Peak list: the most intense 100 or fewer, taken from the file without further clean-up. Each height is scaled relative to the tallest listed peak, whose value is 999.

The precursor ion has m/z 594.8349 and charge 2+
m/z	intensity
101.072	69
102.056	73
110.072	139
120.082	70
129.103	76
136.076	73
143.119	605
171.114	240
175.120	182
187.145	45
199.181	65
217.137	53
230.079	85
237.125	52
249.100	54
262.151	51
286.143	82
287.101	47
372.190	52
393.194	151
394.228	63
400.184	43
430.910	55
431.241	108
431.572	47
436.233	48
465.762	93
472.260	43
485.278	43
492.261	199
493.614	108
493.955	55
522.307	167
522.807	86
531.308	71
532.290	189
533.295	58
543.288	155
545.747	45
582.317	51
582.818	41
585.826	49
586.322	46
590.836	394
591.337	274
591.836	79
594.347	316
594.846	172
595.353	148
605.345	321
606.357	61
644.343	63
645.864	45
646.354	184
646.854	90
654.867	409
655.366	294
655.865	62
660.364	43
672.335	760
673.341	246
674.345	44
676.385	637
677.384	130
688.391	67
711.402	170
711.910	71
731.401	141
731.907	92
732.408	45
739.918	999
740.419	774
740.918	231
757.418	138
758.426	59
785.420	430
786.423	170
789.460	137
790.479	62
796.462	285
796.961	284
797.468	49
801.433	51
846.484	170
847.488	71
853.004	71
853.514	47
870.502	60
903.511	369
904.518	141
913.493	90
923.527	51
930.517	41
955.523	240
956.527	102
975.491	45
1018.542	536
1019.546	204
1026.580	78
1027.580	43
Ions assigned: 175.120 y1 +R, 262.151 y2 +S, 393.194 y3 +M, 492.261 y4 +V, 605.345 y5 +L, 676.385 y6 +A, 789.460 y7 +L, 846.484 y8 +G, 903.511 y9 +G, 1018.542 y10 +D, 171.114 b2 +GL, 286.143 b3 +D, 400.184 b5 +GG, 796.462 b9, 143.119 a2, 372.190 a5, 585.826 p-H2O(2+), 230.079 internal-DGG, 586.322 p-H2O(2+) isotope, 677.384 y6 isotope, 797.468 b9 isotope, 847.488 y8 isotope, 904.518 y9 isotope, 1019.546 y10 isotope
Call: GLDGGLALVMSR
Match probability: 90%
Lower-ranked matches: -
Mods: none
Theoretical neutral mass: 1187.6332 Da
Precursor mass error: +18.5 ppm
Matched intensity: 31%
Bonds covered: 10 of 11
Order not shown by the fragments: G1-L2
Likely also present: VRDTAELLGIQHLLERPPYR, 4+, precursor 594.84. Ions: 532.290 y4, 543.288 b5, 672.335 b6, 688.391 y5, 785.420 b7, 930.517 y7, 955.523 b9

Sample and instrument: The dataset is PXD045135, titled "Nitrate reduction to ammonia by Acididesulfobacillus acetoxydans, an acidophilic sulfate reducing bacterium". The sample under study is from Acididesulfobacillus acetoxydans. Sample details: strain: DSM 29876; material: cells; medium: anoxic basal medium with glycerol and yeast extract; time: mid-exponential phase; treatment: nitrate as electron acceptor (20 mM nitrate). Proteins were digested with trypsin. MS/MS on Orbitrap Exploris 480, fragmentation by HCD.